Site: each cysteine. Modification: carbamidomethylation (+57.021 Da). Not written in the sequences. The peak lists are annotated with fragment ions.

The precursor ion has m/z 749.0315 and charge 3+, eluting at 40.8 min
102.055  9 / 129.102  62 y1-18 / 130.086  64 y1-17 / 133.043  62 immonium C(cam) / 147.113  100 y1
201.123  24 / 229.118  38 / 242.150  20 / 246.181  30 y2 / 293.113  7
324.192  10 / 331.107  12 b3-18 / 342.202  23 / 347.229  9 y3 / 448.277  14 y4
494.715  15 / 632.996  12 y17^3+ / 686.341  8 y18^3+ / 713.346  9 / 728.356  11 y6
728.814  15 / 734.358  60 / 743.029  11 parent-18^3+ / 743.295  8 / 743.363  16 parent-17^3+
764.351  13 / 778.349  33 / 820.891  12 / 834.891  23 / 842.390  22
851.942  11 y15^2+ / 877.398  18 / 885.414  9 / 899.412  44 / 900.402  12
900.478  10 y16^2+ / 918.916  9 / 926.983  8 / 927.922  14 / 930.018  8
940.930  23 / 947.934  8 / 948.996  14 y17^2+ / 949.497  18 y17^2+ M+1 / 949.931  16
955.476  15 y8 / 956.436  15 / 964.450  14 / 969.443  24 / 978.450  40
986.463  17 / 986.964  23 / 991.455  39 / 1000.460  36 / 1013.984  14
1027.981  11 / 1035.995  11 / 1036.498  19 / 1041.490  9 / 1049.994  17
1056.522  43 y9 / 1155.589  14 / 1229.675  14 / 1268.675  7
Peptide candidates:
1. TSCPPPPQIPNTQVIETTVK with a calcium ion in place of two protons (+37.947 Da) (unlocalised) (0.90)
Measured neutral mass: 2244.073 Da

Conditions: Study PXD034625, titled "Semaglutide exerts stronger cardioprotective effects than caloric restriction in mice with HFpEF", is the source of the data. The sample analysed here came from Mus musculus. Recorded for this sample: material: blood plasma. Proteolytic enzyme: trypsin. Peptide fragmentation: HCD.